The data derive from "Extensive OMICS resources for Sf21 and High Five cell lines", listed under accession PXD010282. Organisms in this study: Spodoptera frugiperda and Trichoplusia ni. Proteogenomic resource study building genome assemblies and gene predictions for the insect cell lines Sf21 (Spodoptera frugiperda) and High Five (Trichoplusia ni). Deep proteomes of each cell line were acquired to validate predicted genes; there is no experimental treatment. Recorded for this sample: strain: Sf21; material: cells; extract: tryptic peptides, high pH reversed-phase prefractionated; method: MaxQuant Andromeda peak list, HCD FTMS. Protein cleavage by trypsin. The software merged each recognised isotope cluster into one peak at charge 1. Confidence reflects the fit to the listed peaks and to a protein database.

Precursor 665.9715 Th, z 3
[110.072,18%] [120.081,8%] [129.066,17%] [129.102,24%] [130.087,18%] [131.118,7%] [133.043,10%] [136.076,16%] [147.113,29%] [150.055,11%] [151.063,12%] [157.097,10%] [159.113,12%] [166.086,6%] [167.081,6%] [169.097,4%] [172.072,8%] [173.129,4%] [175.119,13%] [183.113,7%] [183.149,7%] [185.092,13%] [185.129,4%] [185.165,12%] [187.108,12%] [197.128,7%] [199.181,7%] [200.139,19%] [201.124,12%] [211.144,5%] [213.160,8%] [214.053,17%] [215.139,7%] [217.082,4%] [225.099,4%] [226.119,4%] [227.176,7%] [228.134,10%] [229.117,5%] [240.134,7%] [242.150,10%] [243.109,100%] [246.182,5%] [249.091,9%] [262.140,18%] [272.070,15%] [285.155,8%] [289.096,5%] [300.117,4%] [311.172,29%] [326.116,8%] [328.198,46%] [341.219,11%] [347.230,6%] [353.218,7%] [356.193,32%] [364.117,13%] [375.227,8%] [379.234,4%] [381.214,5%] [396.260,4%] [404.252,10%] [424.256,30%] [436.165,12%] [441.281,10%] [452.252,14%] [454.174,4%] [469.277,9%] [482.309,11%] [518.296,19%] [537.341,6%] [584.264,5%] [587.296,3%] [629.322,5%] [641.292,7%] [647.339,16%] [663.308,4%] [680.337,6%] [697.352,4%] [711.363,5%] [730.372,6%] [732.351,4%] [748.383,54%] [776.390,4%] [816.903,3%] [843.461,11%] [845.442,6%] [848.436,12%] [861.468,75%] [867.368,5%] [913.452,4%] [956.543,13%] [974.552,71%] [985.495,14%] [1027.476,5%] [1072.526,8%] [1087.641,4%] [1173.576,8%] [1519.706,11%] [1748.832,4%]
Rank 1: TM[Oxidation]DLC[Carbamidomethyl]SVTSHGTESVLDK - 90%
PTMs: oxidation on M2 and carbamidomethylation on C5
Calculated monoisotopic mass: 1994.8925 Da
Intensity explained: 18%
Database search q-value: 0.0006
Neutral mass: 1994.893 Da
Order not fixed by the main ion series: T1-M2, S6-V7, G11-V15
Assigned peaks:
110.07  imm. H
129.10  y1-H2O
130.09  y1-NH3
133.04  imm. C(cam)
147.11  y1
185.09  b2-CH4SO
249.09  b2
262.14  y2
300.12  b3-CH4SO
364.12  b3
375.23  y3
587.30  y11++
680.34  y13++
816.90  y15++
848.44  y8
985.50  y9
1072.53  y10
1173.58  y11
1519.71  y14